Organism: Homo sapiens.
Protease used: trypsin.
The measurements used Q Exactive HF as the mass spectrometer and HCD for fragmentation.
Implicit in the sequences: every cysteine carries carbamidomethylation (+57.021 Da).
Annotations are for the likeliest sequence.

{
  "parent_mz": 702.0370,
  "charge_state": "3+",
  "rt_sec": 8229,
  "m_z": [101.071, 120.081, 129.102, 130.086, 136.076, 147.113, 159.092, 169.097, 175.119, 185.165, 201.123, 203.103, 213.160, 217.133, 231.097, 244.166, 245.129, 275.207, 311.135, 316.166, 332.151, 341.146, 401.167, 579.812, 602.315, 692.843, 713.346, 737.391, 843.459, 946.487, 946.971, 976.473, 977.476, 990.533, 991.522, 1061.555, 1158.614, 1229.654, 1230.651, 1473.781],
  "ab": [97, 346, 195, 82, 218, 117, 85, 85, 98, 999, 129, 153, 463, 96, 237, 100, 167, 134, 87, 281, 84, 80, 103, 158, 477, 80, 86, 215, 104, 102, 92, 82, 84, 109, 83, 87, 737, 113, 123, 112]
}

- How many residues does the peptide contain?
  It contains 19 residues.

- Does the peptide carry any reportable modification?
  No reportable modification.

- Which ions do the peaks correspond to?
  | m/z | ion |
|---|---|
| 147.11 | y1+ |
| 275.21 | y2+ |
| 602.32 | y5+ |
| 843.46 | y7+ |
| 990.53 | y8+ |
| 1061.56 | y9+ |
| 1158.61 | y10+ |
| 579.81 | y10++ |
| 1229.65 | y11+ |
| 1473.78 | y13+ |
| 737.39 | y13++ |
| 213.16 | b2+ |
| 946.49 | b9+ |
| 129.10 | y1-H2O+ |
| 130.09 | y1-NH3+ |
| 713.35 | y6-NH3+ |
| 185.17 | a2+ |
| 169.10 | int AP |
| 201.12 | int VT |
| 203.10 | int TE-CO |
| 217.13 | int PF-CO |
| 231.10 | int TE |
| 245.13 | int PF |
| 316.17 | int PFA |
| 341.15 | int QPD |
| 101.07 | imm Q |
| 120.08 | imm F |
| 1230.65 | y11+ 13C |

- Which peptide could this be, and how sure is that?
  1) IVTETSPFAPAFLQPDDKK | high